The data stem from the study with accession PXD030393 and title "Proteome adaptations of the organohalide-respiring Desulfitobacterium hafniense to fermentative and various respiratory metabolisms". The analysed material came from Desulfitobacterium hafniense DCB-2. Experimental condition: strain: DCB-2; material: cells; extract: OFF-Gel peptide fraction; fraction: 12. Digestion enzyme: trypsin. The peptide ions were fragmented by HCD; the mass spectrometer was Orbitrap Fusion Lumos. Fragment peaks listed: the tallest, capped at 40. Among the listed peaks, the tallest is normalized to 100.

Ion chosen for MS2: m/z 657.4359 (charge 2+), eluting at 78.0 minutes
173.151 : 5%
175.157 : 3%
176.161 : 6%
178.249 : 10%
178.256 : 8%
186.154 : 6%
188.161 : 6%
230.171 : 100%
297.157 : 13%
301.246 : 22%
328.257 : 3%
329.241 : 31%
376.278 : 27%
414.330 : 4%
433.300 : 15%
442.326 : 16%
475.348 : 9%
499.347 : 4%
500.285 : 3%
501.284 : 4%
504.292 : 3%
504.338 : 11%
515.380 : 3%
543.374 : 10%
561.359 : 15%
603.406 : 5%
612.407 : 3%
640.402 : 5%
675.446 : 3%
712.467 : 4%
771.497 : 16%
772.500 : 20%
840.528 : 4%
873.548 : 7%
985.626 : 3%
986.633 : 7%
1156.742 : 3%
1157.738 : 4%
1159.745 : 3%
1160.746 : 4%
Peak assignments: 376.278 y1, 475.348 y2, 603.406 y3, 771.497 y5, 985.626 y7, 329.241 b1, 442.326 b2, 543.374 b3, 301.246 a1, 414.330 a2, 515.380 a3, 297.157 internal PAQ, 230.171 intact tag
Top candidate: [+229.1629]-VLTPAQVK[+229.1629] (confident)
Modified residues: a TMT 6/10/11-plex tag on the N-terminus and a TMT 6/10/11-plex tag on K8; Chemical formula: C55[13C]8H110N12[15N]2O15; Theoretical neutral mass: 1312.8484 Da; Mass error: +6.7 ppm; Bonds covered: 6 of 7; Source protein: DNA topoisomerase (Dhaf_3236, B8G1K2); Residues: 721-728; Taxon: Desulfitobacterium hafniense; Measured neutral mass: 1312.857 Da